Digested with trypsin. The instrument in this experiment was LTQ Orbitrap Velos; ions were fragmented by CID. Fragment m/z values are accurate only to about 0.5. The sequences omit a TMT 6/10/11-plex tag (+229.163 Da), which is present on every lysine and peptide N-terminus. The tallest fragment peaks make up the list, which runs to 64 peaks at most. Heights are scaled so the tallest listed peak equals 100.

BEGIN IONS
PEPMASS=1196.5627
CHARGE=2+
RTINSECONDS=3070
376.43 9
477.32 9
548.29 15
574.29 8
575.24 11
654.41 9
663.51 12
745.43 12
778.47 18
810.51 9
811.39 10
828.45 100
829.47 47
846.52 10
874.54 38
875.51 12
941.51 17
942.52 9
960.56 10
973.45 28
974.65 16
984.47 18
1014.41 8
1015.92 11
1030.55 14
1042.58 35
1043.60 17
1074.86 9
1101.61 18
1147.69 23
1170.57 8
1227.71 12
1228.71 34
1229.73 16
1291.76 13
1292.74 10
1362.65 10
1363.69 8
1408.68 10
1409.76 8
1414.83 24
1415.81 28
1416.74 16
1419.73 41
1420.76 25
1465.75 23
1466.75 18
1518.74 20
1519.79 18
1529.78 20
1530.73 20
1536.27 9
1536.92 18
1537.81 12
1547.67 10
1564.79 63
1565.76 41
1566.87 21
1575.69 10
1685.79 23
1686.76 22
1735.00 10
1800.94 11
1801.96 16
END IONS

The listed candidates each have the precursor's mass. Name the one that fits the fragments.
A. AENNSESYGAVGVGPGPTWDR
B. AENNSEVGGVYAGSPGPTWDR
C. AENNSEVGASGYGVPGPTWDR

C
Matching the b and y ions to the spectrum gives 8 for A, 12 for B and 17 for C.

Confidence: fairly high, 90%
Fragment assignments:
y10++: 574.29
b5: 745.43
y7-H2O: 810.51
y7-NH3: 811.39
y7: 828.45
y7 iso1: 829.47
a6: 846.52
b6: 874.54
b6 iso1: 875.51
b7: 973.45
b7 iso1: 974.65
y9: 984.47
b8: 1030.55
b9: 1101.61
y10: 1147.69
b10-H2O: 1170.57
b11-H2O: 1227.71
b11-NH3: 1228.71
b11-NH3 iso1: 1229.73
y12: 1291.76
y12 iso1: 1292.74
y13: 1362.65
y13 iso1: 1363.69
b12: 1408.68
b12 iso1: 1409.76
y14: 1419.73
y14 iso1: 1420.76
b13: 1465.75
b13 iso1: 1466.75
y15: 1518.74
y15 iso1: 1519.79
b14-NH3: 1547.67
b14: 1564.79
b14 iso1: 1565.76
y17: 1735.00